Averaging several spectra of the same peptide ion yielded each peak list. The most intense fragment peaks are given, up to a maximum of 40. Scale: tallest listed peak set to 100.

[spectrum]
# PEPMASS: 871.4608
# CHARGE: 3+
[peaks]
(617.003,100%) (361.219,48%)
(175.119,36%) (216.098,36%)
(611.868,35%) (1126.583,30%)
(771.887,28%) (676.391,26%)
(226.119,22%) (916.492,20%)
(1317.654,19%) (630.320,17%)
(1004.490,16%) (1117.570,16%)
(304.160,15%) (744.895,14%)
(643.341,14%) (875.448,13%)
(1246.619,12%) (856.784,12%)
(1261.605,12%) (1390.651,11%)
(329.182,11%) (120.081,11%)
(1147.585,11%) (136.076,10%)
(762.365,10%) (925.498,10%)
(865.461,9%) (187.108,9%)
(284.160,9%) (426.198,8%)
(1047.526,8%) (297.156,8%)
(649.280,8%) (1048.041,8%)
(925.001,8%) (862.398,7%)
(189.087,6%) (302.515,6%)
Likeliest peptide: TSLSLFDPERDEPILLRPGDSVR, probability 90%
Modifications: none; Formula: C114H186N32O38; Cleavages seen: 7 of 22; Stretches of unproven order: T1-S2, L3-D7, P8-D11, P13-R17, P18-D20, S21-V22
Fragment matches: 120.081 immonium F, 175.119 y1, 187.108 internal-SV, 189.087 b2, 284.160 b3-H2O, 361.219 y3, 611.868 y11++, 630.320 y6, 676.391 y12++, 865.461 prec-H2O+++, 916.492 y16-NH3++, 925.001 y16++, 925.498 y16++ 13C, 1047.526 y18-NH3++, 1048.041 y18-NH3++ 13C, 1117.570 b20-H2O++, 1126.583 b20++, 1147.585 y20-NH3++, 1261.605 b11, 1390.651 b12

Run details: Sample origin: Escherichia coli. Tandem mass spectra were obtained by HCD.